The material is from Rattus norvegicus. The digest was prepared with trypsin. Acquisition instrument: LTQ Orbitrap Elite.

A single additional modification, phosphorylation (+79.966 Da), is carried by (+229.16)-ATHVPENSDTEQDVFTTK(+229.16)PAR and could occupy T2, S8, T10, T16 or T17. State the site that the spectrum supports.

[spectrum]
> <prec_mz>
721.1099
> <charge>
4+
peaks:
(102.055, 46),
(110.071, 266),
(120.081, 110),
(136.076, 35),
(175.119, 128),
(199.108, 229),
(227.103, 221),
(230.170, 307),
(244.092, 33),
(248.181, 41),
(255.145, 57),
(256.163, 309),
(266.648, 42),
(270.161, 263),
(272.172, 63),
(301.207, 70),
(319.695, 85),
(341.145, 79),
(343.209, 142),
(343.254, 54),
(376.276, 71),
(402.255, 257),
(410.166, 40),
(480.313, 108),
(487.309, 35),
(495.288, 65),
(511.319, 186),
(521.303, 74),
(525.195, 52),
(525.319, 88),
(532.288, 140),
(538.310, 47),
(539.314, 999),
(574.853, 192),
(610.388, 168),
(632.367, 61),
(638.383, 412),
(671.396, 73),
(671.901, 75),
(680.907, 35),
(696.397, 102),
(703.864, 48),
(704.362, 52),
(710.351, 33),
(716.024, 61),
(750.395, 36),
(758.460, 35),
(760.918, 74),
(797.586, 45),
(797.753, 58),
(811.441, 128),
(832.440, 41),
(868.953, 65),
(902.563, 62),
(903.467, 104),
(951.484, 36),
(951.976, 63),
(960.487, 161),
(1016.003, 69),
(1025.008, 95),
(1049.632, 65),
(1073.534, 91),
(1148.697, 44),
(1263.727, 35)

Ion evidence (y12++ at 811.441 and y13++ at 868.953) fits S8, not T10. The signal assigned to b3++ at 270.161, b3 at 539.314 and b4 at 638.383 is compatible with S8 and not with T2. y8++ at 574.853, y10++ at 696.397 and y12++ at 811.441: consistent with S8, not with T16. The position is S8, as in (+229.16)-ATHVPENS(+79.97)DTEQDVFTTK(+229.16)PAR.

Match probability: 98%
Annotation: y1 = 175.119 | y3 = 343.209 | y6 = 902.563 | y7 = 1049.632 | y7++ = 525.319 | y8 = 1148.697 | y8++ = 574.853 | y9 = 1263.727 | y9++ = 632.367 | y10++ = 696.397 | y11++ = 760.918 | y12++ = 811.441 | y13++ = 868.953 | b1 = 301.207 | b2 = 402.255 | b3 = 539.314 | b3++ = 270.161 | b4 = 638.383 | b4++ = 319.695 | y14-H3PO4++ = 903.467 | y15-H3PO4++ = 960.487 | y16-H3PO4++ = 1025.008 | y17-H3PO4++ = 1073.534 | b3-H2O = 521.303 | a3 = 511.319 | a4 = 610.388 | int PE-CO = 199.108 | int PE = 227.103 | int EN = 244.092 | int PEN = 341.145 | E immonium = 102.055 | H immonium = 110.071 | F immonium = 120.081 | tag ion = 230.170